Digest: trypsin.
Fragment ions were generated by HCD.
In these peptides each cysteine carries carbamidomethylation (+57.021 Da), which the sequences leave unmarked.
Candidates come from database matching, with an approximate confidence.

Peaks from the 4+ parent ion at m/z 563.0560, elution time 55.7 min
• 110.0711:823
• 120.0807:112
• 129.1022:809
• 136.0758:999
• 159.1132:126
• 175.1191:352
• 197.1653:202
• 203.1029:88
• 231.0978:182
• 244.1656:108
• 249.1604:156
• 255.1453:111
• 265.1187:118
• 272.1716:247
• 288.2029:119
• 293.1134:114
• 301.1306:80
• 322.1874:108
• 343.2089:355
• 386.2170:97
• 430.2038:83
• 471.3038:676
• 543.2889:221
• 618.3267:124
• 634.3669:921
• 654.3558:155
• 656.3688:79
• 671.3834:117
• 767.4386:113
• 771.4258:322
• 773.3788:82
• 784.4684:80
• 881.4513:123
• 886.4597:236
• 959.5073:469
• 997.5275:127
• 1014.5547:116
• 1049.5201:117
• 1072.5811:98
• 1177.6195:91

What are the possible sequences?
KLSRADLTEYLSTHYKAPR
ID confidence: almost certain, 99%

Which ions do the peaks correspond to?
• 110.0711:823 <immonium H>
• 120.0807:112 <?>
• 129.1022:809 <?>
• 136.0758:999 <immonium Y>
• 159.1132:126 <?>
• 175.1191:352 <y1>
• 197.1653:202 <?>
• 203.1029:88 <internal-TE-CO>
• 231.0978:182 <internal-TE>
• 244.1656:108 <?>
• 249.1604:156 <?>
• 255.1453:111 <y2-NH3>
• 265.1187:118 <internal-EY-CO>
• 272.1716:247 <y2>
• 288.2029:119 <?>
• 293.1134:114 <internal-EY>
• 301.1306:80 <internal-HY>
• 322.1874:108 <?>
• 343.2089:355 <y3>
• 386.2170:97 <y6++>
• 430.2038:83 <internal-SRAD>
• 471.3038:676 <y4>
• 543.2889:221 <?>
• 618.3267:124 <y10++>
• 634.3669:921 <y5>
• 654.3558:155 <b6-NH3>
• 656.3688:79 <?>
• 671.3834:117 <b6>
• 767.4386:113 <b7-NH3>
• 771.4258:322 <y6>
• 773.3788:82 <?>
• 784.4684:80 <b7>
• 881.4513:123 <b15-NH3++>
• 886.4597:236 <?>
• 959.5073:469 <y8>
• 997.5275:127 <b9-NH3>
• 1014.5547:116 <b9>
• 1049.5201:117 <?>
• 1072.5811:98 <y9>
• 1177.6195:91 <b10>

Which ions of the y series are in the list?
y1, y2, y3, y4, y5, y6, y8, y9 and y10.

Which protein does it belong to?
Cytochrome b-c1 complex subunit 1, mitochondrial (UQCRC1, P31930), residues 210 to 228.

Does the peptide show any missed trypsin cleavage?
3 missed: after K1, R4 and K16.

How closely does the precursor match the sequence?
The mass error is -0.7 ppm, as the calculated m/z is 563.0564.